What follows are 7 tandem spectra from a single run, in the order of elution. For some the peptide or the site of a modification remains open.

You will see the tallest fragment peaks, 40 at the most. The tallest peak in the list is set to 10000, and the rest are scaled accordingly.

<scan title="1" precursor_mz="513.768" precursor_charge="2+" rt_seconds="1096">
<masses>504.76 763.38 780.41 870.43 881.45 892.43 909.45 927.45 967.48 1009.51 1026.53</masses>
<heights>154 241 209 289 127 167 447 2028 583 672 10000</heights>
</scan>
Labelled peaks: 870.43 is y(8); 780.41 is b(7); 909.45 is b(8) +E; 763.38 is b(7)-NH3; 892.43 is b(8)-NH3; 881.45 is a(8); 504.76 is prec-H2O²⁺; 1026.53 is prec
Shortlist:
- RPRPSGEEV (confidence 0.90)
Matched intensity: 78%; Observed mass: 1025.521 Da

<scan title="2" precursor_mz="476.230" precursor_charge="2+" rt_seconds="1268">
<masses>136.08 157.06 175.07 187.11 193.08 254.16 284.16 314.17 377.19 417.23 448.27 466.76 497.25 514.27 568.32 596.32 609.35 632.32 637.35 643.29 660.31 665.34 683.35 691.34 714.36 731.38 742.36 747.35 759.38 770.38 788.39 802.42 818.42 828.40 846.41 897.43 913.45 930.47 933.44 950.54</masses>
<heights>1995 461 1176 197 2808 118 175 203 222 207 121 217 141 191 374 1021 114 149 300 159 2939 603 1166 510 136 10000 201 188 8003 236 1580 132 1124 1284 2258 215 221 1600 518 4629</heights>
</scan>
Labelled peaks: 193.08 is y(2) +SS; 691.34 is y(7); 788.39 is y(8) +P; 417.23 is b(3) +YPR; 660.31 is b(6) +EGG; 759.38 is b(7) +V; 846.41 is b(8) +S; 175.07 is y(2)-H2O; 770.38 is y(8)-H2O; 643.29 is b(6)-NH3; 742.36 is b(7)-NH3; 828.40 is b(8)-H2O; 632.32 is a(6); 731.38 is a(7); 818.42 is a(8); 187.11 is int. VS; 254.16 is int. PR; 497.25 is int. PREGG; 596.32 is int. PREGGV; 136.08 is Imm-Y
Shortlist:
- YPREGGVSS (confidence 0.98)
Matched intensity: 75%; Observed mass: 950.445 Da

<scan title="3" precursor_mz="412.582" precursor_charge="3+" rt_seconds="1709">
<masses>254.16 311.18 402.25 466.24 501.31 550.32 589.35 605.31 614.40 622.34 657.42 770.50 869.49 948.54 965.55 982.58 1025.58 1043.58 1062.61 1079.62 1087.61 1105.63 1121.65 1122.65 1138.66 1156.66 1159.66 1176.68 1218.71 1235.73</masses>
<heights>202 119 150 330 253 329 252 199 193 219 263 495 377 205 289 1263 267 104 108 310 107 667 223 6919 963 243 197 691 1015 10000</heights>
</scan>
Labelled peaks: 402.25 is y(3) +NRL; 501.31 is y(4) +V; 614.40 is y(5) +L; 770.50 is y(6) +R; 982.58 is y(8) +PD; 254.16 is b(2) +PR; 466.24 is b(4) +PD; 622.34 is b(5) +R; 948.54 is b(8) +LVN; 965.55 is y(8)-NH3; 1121.65 is y(9)-NH3; 605.31 is b(5)-NH3; 1087.61 is b(9)-NH3; 1235.73 is prec
Shortlist:
- PRPDRLVNRL (confidence 0.99)
Matched intensity: 52%; Observed mass: 1234.724 Da

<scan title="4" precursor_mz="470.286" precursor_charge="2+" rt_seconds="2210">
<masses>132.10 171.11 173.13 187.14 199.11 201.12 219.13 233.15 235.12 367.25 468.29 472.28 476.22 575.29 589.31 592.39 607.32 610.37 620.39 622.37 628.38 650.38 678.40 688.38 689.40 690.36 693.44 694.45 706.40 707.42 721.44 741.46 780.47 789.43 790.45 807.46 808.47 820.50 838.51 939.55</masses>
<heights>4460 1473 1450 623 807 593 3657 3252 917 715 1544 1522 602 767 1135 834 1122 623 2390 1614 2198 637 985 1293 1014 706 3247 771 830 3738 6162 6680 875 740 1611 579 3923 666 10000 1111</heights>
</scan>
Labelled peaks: 132.10 is y(1) +I; 219.13 is y(2) +S; 472.28 is y(5) +PGV; 628.38 is y(6) +R; 741.46 is y(7) +L; 838.51 is y(8) +P; 199.11 is b(2) +TP; 468.29 is b(4) +LR; 622.37 is b(6) +PG; 721.44 is b(7) +V; 808.47 is b(8) +S; 201.12 is y(2)-H2O; 610.37 is y(6)-H2O; 820.50 is y(8)-H2O; 790.45 is b(8)-H2O; 171.11 is a(2); 693.44 is a(7); 780.47 is a(8); 367.25 is int. PLR; 620.39 is int. PLRPGV
Shortlist:
- TPLRPGVSI (confidence 0.99)
Matched intensity: 70%; Observed mass: 938.557 Da

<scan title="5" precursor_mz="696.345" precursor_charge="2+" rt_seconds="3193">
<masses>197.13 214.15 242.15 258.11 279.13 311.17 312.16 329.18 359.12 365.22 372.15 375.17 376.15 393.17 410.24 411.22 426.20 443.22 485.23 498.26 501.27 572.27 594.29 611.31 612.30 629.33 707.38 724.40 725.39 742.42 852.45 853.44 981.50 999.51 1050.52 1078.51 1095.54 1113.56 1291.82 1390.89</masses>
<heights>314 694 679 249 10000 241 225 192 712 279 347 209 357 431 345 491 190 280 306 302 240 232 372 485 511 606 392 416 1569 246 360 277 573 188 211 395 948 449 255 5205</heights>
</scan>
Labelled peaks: 279.13 is y(2) +PY; 242.15 is b(2) +QL; 329.18 is b(3) +S; 629.33 is b(6) +VSN; 999.51 is b(9) +LQE; 1113.56 is b(10) +N; 375.17 is y(3)-H2O; 376.15 is y(3)-NH3; 311.17 is b(3)-H2O; 312.16 is b(3)-NH3; 410.24 is b(4)-H2O; 411.22 is b(4)-NH3; 498.26 is b(5)-NH3; 611.31 is b(6)-H2O; 612.30 is b(6)-NH3; 724.40 is b(7)-H2O; 725.39 is b(7)-NH3; 852.45 is b(8)-H2O; 853.44 is b(8)-NH3; 981.50 is b(9)-H2O; 1095.54 is b(10)-H2O; 214.15 is a(2); 258.11 is int. QE; 372.15 is int. QEN; 443.22 is int. SNLQ; 485.23 is int. NLQE
Shortlist:
- QLSVSNLQENPY (confidence 0.99)
Matched intensity: 69%; Observed mass: 1390.675 Da

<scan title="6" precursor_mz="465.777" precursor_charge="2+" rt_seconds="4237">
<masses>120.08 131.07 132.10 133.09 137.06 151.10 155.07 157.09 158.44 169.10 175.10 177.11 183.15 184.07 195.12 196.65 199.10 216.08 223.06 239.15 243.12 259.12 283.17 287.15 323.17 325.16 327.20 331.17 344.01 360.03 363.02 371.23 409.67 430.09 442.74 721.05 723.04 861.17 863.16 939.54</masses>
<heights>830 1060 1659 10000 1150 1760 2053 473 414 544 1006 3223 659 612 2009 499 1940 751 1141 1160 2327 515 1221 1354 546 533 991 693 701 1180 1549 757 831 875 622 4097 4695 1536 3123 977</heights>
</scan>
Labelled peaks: -
Shortlist: unidentified
Observed mass: 929.539 Da

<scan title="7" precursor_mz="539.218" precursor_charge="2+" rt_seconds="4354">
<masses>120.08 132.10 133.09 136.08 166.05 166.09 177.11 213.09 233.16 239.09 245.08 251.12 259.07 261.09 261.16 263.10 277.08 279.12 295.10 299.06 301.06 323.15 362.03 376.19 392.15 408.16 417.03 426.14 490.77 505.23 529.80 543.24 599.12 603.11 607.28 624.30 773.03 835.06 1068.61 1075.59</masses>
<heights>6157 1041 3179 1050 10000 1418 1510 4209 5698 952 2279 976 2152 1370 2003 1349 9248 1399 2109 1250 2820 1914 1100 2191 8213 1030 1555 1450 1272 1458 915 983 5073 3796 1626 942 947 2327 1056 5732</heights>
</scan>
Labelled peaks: 166.05 is y(1) +M[Oxidation]; 295.10 is y(2) +E; 426.14 is y(3) +M; 261.16 is b(2) +LF; 376.19 is b(3) +D; 505.23 is b(4) +E; 277.08 is y(2)-H2O; 233.16 is a(2); 392.15 is int. FDE; 408.16 is int. EFM; 120.08 is Imm-F
Shortlist:
- LFDEFMEM[Oxidation] (confidence 0.98)
Matched intensity: 47%; Observed mass: 1076.421 Da

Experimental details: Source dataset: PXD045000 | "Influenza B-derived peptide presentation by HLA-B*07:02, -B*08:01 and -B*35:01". The sample was sourced from Homo sapiens. The sample: strain: C1R.B*07:02; material: B-lymphoblastoid cells; genotype: transfected with HLA-B*07:02; treatment: uninfected; extract: HLA class I peptides immunopurified with W6/32 antibody; fraction: pool 5. A protease was not used on the sample before the peptides were measured. Recorded on Q Exactive.